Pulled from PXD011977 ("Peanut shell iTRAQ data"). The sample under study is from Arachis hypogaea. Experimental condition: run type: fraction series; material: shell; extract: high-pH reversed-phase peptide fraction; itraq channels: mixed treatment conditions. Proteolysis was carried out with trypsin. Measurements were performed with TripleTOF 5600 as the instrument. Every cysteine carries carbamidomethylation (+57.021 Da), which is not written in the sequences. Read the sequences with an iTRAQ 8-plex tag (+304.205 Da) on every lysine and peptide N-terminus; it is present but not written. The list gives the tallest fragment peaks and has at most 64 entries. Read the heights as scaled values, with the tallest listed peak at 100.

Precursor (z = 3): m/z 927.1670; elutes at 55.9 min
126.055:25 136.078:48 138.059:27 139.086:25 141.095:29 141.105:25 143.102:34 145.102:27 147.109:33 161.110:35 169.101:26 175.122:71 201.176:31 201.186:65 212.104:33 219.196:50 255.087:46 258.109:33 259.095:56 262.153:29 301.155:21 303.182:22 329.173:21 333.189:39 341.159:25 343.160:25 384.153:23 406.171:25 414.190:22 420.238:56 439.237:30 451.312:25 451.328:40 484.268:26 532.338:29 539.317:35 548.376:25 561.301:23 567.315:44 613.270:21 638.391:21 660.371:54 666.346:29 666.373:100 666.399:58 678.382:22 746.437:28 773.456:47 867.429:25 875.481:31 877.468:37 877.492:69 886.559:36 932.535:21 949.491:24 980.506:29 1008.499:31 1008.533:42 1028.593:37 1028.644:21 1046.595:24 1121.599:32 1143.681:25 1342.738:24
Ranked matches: {"DFVPNMISGATQADAAILVIDASR": "99%"}
Error: +9.5 ppm
Bond coverage: 14 of 23
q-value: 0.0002
Source protein: Tr-type G domain-containing protein (Ahy_B03g061659, A0A444ZRF7)
Taxon: Arachis hypogaea
Measured neutral mass: 2778.479 Da
Residues whose order the peaks leave open: P4-N5, S8-T11, Q12-D14, A15-I17, I20-D21
Marked peaks: 175.122 (y1), 258.109 (internal ADA), 262.153 (y2), 333.189 (y3), 420.238 (b1), 539.317 (a2), 561.301 (y5), 567.315 (b2), 638.391 (a3), 660.371 (y6), 666.373 (b3), 773.456 (y7), 877.468 (b5), 1008.499 (b6), 1028.593 (y10), 1121.599 (b7), 1342.738 (y13)